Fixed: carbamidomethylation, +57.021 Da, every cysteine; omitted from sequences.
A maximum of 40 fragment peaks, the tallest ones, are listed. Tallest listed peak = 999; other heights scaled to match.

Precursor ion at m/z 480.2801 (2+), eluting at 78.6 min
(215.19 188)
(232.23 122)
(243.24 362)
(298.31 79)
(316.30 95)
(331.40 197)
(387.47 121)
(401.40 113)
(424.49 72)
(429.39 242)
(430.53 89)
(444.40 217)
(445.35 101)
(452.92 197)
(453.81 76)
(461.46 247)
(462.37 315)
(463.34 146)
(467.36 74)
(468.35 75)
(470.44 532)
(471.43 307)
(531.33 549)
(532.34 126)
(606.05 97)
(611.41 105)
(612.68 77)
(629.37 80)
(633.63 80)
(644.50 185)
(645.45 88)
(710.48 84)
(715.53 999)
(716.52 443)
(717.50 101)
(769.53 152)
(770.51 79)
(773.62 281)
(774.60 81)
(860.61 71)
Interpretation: SVLESLVGR
Reliability: probable
Formula: C41H74N12O14
Calculated mass: 958.5447 Da
Matched intensity: 34%
Backbone bonds with an ion: 5 of 8
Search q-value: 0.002
Neutral mass: 958.546 Da
Stretches of unproven order: S1-V2, L3-E4, G8-R9
Matched peaks: 232.23 y2 +GR, 331.40 y3 +V, 444.40 y4 +L, 531.33 y5 +S, 773.62 y7 +LE, 387.47 y7++, 429.39 b4, 629.37 b6 +SL, 215.19 y2-NH3, 611.41 b6-H2O, 710.48 b7-H2O, 401.40 a4, 430.53 b4 isotope, 532.34 y5 isotope, 774.60 y7 isotope

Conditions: This sample is of Homo sapiens origin. Experimental condition: material: carotid atherosclerotic plaque tissue; clinical group: carotid atherosclerosis; method: SDS-PAGE in-gel tryptic digest, label-free LC-MS/MS; fraction: gel band 5. The peptides come from proteins digested with trypsin. Ions fragmented via CID. Expect fragment mass errors of up to 0.5 m/z.